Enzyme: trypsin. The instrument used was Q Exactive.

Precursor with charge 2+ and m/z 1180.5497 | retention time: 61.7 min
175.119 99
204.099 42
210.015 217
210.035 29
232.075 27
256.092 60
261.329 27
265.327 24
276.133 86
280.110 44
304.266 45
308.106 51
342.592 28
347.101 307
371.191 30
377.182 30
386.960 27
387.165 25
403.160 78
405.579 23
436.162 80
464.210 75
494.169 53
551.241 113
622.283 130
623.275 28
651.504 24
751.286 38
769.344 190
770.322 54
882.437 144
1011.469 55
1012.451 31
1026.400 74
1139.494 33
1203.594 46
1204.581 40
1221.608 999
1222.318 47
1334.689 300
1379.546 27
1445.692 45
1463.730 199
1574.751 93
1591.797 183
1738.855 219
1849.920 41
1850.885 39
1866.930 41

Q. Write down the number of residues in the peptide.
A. Length: 20 residues.

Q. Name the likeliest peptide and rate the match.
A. DAC[+57.0215]FQFQELPLELFASSSDR 0.99

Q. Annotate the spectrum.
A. 175.119 y_1; 377.182 y_3; 464.210 y_4; 551.241 y_5; 622.283 y_6; 769.344 y_7; 882.437 y_8; 1011.469 y_9; 1221.608 y_11; 1334.689 y_12; 1463.730 y_13; 1591.797 y_14; 1738.855 y_15; 1866.930 y_16; 347.101 b_3; 494.169 b_4; 1026.400 b_8; 1139.494 b_9; 1203.594 y_11-H2O; 1204.581 y_11-NH3; 1574.751 y_14-NH3; 1849.920 y_16-NH3; 751.286 b_6-H2O; 232.075 AC[+57.0215] internal; 276.133 FQ internal; 280.110 C[+57.0215]F-CO internal; 308.106 C[+57.0215]F internal; 371.191 QEL internal; 436.162 C[+57.0215]FQ internal

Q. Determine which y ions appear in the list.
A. y1, y3, y4, y5, y6, y7, y8, y9, y11, y12, y13, y14, y15 and y16.

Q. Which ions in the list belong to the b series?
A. b3, b4, b8 and b9.